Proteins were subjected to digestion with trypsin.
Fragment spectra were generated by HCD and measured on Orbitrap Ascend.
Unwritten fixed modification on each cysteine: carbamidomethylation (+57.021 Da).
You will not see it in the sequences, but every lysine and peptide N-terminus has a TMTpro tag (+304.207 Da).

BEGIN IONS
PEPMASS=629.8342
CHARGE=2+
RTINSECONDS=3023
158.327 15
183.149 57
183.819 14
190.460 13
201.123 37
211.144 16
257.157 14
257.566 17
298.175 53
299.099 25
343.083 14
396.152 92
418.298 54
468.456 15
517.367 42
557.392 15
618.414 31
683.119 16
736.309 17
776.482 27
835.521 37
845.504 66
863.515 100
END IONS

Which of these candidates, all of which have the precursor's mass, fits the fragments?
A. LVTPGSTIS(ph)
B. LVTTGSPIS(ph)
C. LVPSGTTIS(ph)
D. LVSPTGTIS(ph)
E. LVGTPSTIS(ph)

B
Looking at matched b and y ions, we get 4 for A, 7 for B, 3 for C, 3 for D and 3 for E.

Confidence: 0.99
Labelled peaks:
183.149: PI-CO internal
201.123: y2-H3PO4
211.144: PI internal
298.175: y3-H3PO4
299.099: y2
396.152: y3
418.298: b1
517.367: b2
618.414: b3
776.482: b5
835.521: a6
845.504: b6-H2O
863.515: b6